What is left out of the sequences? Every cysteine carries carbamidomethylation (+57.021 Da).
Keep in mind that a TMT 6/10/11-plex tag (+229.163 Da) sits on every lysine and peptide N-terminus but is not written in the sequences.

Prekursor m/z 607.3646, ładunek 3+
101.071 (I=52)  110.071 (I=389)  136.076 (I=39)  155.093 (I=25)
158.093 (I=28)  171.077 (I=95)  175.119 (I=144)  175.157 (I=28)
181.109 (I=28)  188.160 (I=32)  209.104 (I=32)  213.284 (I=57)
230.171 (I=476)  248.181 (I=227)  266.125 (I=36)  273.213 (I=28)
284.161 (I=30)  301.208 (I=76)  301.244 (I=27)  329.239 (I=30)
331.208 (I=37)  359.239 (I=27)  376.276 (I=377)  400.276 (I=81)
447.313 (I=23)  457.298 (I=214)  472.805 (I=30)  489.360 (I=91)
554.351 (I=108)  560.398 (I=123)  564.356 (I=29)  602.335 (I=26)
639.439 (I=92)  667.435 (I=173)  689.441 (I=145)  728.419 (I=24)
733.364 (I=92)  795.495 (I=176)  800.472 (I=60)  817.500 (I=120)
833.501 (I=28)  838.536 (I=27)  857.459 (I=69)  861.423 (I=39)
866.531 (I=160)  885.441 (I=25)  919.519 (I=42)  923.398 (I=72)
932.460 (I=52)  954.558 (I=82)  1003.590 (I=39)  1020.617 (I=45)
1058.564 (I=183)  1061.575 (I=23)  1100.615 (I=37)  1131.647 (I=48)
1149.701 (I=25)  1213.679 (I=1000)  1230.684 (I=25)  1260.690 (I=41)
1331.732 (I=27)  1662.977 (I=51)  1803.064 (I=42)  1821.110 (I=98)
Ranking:
1) AVGPIQAHQEALK - 0.99
Modifications: only the fixed ones; Elemental formula: C76[13C]8H140N20[15N]2O22; Monoisotopic mass: 1819.0722 Da; Precursor mass error: -0.1 ppm; Share of listed intensity explained: 53%; Bonds covered: 12 of 12; Observed mass: 1819.072 Da; Specificity: one end was not made by the enzyme; Order not shown by the fragments: none
Peaks accounted for: imm Q (101.071) | imm H (110.071) | int. AH-CO (181.109) | int. AH (209.104) | intact tag (230.171) | int. HQ (266.125) | a1 (273.213) | b1 (301.208) | y1 (376.276) | b2 (400.276) | b3 (457.298) | y2 (489.360) | b4 (554.351) | y3 (560.398) | a5 (639.439) | b5 (667.435) | y4 (689.441) | b6 (795.495) | y5-NH3 (800.472) | y5 (817.500) | a7 (838.536) | b7 (866.531) | y6 (954.558) | b8 (1003.590) | b9 (1131.647) | b10 (1260.690) | b11 (1331.732)

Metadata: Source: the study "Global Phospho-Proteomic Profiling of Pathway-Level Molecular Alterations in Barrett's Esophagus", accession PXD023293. The sample material stems from Homo sapiens. Conditions of this sample: material: esophageal biopsy; multiplexed: Barrett's esophagus, paired adjacent normal and non-Barrett's control biopsies. Enzymatic digestion was performed using trypsin. Spectrometer: Q Exactive HF-X. Where isotope peaks gave a fragment's charge, it was converted to its singly charged m/z.